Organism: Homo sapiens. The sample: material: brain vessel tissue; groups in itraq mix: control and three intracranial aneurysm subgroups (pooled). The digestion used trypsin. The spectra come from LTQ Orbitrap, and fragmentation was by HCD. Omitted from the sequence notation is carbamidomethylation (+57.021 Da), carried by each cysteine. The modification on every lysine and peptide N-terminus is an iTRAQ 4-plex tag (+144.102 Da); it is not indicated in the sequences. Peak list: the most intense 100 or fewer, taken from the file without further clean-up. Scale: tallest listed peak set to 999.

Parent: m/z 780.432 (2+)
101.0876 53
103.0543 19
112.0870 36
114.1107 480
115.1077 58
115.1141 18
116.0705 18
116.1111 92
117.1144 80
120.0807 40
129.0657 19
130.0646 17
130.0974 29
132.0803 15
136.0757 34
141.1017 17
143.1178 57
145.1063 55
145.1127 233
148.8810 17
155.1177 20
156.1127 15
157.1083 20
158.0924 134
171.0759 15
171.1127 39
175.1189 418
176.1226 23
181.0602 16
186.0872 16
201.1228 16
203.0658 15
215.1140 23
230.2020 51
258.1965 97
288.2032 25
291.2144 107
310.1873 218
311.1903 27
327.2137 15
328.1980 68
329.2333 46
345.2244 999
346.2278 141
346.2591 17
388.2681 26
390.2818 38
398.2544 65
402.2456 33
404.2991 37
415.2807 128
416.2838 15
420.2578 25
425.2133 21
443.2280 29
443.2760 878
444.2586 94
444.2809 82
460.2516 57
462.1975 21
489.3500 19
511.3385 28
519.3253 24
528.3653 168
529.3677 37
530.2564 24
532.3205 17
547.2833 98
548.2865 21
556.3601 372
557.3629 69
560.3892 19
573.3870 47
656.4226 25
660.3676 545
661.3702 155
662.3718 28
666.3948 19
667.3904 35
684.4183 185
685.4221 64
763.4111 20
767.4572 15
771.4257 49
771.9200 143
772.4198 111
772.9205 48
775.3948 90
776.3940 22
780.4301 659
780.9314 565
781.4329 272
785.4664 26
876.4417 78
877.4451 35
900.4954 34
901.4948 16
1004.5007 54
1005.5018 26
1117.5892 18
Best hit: IANLQTDLSDGLR - secure, 99%
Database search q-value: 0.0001 | Source protein: Filamin-A (FLNA, P21333) | Residues: 64-76
Assignments: y3 at 345.2244, b3 at 443.2760, p 2+ at 780.4301, p 2+ M+1 at 780.9314, y6 at 660.3676, tag reporter at 114.1107, y1 at 175.1189, b4 at 556.3601, p 2+ M+2 at 781.4329, b5 at 684.4183, a4 at 528.3653, y6 M+1 at 661.3702, p-NH3 2+ at 771.9200, y3 M+1 at 346.2278, y1-NH3 at 158.0924, a3 at 415.2807, p-NH3 2+ M+1 at 772.4198, y5 at 547.2833, b1 at 258.1965, tag reporter at 116.1111, y7 at 775.3948, b3 M+1 at 444.2809, tag reporter at 117.1144, y8 at 876.4417, b4 M+1 at 557.3629, y3-NH3 at 328.1980, b5 M+1 at 685.4221, tag reporter at 115.1077, int. GL-CO at 143.1178, y4 at 460.2516, y9 at 1004.5007, p-H2O 2+ at 771.4257, p-NH3 2+ M+2 at 772.9205, b2 at 329.2333, int. GL at 171.1127, a4 M+1 at 529.3677, R-NH3 immonium at 112.0870, y8 M+1 at 877.4451, b5-NH3 at 667.3904, b7 at 900.4954, y4-NH3 at 443.2280, y6 M+2 at 662.3718, b6 at 785.4664, y9 M+1 at 1005.5018, a5 at 656.4226, y2 at 288.2032, y5-NH3 at 530.2564, y1 M+1 at 176.1226, y7 M+1 at 776.3940, y5 M+1 at 548.2865, y1-H2O at 157.1083, y10 at 1117.5892, tag reporter at 115.1141, b7 M+1 at 901.4948, int. AN at 186.0872, int. LS at 201.1228, a3 M+1 at 416.2838, y3-H2O at 327.2137, b6-H2O at 767.4572, int. SD at 203.0658